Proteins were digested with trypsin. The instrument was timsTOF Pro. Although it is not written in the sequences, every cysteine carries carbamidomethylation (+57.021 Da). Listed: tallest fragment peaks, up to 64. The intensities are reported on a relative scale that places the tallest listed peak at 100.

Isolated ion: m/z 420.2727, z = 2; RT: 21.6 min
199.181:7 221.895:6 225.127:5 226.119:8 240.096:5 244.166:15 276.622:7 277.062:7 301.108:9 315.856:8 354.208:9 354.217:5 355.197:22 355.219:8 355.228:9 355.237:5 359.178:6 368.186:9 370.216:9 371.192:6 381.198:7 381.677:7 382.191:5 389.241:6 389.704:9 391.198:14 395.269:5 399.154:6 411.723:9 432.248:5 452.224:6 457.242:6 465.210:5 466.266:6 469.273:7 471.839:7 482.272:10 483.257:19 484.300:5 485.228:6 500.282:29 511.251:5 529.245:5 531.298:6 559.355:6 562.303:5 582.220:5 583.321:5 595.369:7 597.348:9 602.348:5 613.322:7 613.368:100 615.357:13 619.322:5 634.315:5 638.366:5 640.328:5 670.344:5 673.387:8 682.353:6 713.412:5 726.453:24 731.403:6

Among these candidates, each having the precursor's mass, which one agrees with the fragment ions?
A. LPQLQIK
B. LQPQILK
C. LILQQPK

Answer: C

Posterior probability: 0.98
Peak annotations:
ion	m/z
a2	199.181
y2	244.166
y3-H2O	354.217
y3-NH3	355.197
y6-NH3^2	355.219
internal-ILQ	355.237
y4-H2O	482.272
y4-NH3	483.257
y4	500.282
y5	613.368
y6	726.453